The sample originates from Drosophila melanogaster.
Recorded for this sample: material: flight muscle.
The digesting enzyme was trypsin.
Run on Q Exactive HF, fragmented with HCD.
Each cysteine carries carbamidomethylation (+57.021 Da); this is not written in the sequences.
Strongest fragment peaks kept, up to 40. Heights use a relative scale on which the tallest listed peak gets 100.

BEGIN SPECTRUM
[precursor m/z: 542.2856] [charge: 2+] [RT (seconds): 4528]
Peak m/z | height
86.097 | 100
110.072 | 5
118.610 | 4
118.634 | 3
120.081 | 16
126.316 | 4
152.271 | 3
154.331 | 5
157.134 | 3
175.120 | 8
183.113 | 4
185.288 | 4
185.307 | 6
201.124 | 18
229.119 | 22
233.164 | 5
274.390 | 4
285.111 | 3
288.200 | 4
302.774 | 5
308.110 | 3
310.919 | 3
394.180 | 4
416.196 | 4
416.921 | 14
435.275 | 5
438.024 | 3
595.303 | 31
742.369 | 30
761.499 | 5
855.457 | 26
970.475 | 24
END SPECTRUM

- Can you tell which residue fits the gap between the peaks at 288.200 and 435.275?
  The gap amounts to 147.075; the matching residue is phenylalanine (F) at residue mass 147.068.

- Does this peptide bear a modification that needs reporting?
  Modifications to report: none.

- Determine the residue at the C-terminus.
  Arginine, R.

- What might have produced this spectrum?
  1) IDLFCFLR | very strong, 99%

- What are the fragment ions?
  - 175.120: y1
- 288.200: y2
- 435.275: y3
- 595.303: y4
- 742.369: y5
- 855.457: y6
- 970.475: y7
- 229.119: b2
- 201.124: a2
- 308.110: internal FC
- 86.097: imm L/I
- 120.081: imm F

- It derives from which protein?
  Karst, isoform E (kst, A8JNJ6), residues 2187 to 2194.

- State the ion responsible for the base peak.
  The peak at m/z 86.097 belongs to imm L/I, i.e. the immonium ion of leucine or isoleucine.

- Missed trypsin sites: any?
  None.

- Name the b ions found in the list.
  b2.